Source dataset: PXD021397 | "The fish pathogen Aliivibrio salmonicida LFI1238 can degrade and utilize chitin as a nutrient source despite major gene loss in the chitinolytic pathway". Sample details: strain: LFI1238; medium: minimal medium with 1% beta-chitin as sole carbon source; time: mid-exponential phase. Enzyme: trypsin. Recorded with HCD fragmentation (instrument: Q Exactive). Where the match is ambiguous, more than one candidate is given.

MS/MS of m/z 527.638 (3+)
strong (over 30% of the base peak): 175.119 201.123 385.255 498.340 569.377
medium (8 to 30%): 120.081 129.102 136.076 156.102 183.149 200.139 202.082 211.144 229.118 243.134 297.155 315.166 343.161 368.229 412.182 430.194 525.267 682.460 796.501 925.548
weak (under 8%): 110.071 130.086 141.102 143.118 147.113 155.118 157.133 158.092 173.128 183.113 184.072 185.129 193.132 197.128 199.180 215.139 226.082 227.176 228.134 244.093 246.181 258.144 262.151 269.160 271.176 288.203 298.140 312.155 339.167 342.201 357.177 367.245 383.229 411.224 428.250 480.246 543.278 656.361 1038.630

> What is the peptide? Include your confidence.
{"DINSLLENIALPLR": "99%"}

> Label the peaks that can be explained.
175.119 (y1), 288.203 (y2), 385.255 (y3), 193.132 (y3 2+), 498.340 (y4), 569.377 (y5), 682.460 (y6), 796.501 (y7), 925.548 (y8), 1038.630 (y9), 229.118 (b2), 343.161 (b3), 430.194 (b4), 543.278 (b5), 656.361 (b6), 158.092 (y1-NH3), 271.176 (y2-NH3), 367.245 (y3-H2O), 368.229 (y3-NH3), 412.182 (b4-H2O), 525.267 (b5-H2O), 201.123 (a2), 315.166 (a3), 157.133 (int(IA-CO)), 183.149 (int(LP-CO)), 184.072 (int(NS-H2O)), 185.129 (int(IA)), 199.180 (int(LL-CO)), 200.139 (int(IN-CO)), 202.082 (int(NS)), 211.144 (int(LP)), 215.139 (int(LE-CO)), 226.082 (int(EN-H2O)), 227.176 (int(LL)), 228.134 (int(IN)), 243.134 (int(LE)), 244.093 (int(EN)), 339.167 (int(LEN-H2O)), 357.177 (int(LEN)), 428.250 (int(INSL))